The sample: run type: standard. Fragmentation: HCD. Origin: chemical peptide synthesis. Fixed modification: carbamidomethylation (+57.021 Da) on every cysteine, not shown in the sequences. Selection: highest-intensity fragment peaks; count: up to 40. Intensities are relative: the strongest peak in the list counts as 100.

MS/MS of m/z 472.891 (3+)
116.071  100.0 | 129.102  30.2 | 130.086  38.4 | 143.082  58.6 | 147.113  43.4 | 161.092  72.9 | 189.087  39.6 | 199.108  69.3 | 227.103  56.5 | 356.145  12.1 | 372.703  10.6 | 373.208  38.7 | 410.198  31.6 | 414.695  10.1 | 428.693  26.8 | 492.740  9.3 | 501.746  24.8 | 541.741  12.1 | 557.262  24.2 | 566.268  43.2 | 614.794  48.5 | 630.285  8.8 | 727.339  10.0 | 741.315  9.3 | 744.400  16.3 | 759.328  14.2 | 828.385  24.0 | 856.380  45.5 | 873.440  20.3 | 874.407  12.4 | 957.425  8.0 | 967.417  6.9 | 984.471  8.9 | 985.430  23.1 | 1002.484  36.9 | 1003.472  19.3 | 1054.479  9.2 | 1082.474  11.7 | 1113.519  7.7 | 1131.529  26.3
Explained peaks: 147.11 (y(1)), 373.21 (y(3)), 744.40 (y(7)), 372.70 (y(7)^2+), 873.44 (y(8)), 1002.48 (y(9)), 501.75 (y(9)^2+), 1131.53 (y(10)), 566.27 (y(10)^2+), 614.79 (y(11)^2+), 410.20 (y(11)^3+), 189.09 (b(2)), 129.10 (y(1)-18), 130.09 (y(1)-17), 984.47 (y(9)-18), 492.74 (y(9)-18^2+), 1113.52 (y(10)-18), 557.26 (y(10)-18^2+), 161.09 (a(2)), 199.11 (int TP), 227.10 (int PE), 356.15 (int PEE)
Leading candidate: STPEEEGRSAPEK 99%
Mods: none
Chemical formula: C57H93N17O25
Monoisotopic mass: 1415.6529 Da
Explained intensity: 63%
Bonds covered: 7 of 12